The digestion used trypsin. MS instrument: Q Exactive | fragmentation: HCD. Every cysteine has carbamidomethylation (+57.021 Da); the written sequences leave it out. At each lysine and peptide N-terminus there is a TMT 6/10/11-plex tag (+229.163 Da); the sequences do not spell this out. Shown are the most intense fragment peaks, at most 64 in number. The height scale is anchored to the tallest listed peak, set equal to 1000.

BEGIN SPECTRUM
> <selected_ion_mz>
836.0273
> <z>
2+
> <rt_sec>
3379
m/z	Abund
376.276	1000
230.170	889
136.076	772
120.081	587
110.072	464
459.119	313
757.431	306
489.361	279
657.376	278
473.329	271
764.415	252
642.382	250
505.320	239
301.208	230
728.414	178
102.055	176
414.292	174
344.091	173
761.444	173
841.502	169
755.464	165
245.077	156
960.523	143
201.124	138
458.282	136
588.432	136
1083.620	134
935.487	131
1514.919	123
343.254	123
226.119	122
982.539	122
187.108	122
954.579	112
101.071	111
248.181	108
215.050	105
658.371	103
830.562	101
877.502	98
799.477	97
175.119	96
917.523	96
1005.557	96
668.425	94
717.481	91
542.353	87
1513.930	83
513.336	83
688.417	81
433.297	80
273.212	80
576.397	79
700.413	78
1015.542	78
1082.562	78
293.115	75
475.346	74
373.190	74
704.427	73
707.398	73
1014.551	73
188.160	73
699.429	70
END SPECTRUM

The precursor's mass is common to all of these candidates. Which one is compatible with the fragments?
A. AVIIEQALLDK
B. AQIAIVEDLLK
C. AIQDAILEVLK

C.

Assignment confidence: very high, 99%
Labelled peaks: 101.071 (imm Q) | 102.055 (imm E) | 230.170 (cleaved tag) | 273.212 (a1) | 301.208 (b1) | 376.276 (y1) | 414.292 (b2) | 489.361 (y2) | 542.353 (b3) | 588.432 (y3) | 657.376 (b4) | 717.481 (y4) | 728.414 (b5) | 830.562 (y5) | 841.502 (b6) | 954.579 (b7) | 1083.620 (b8)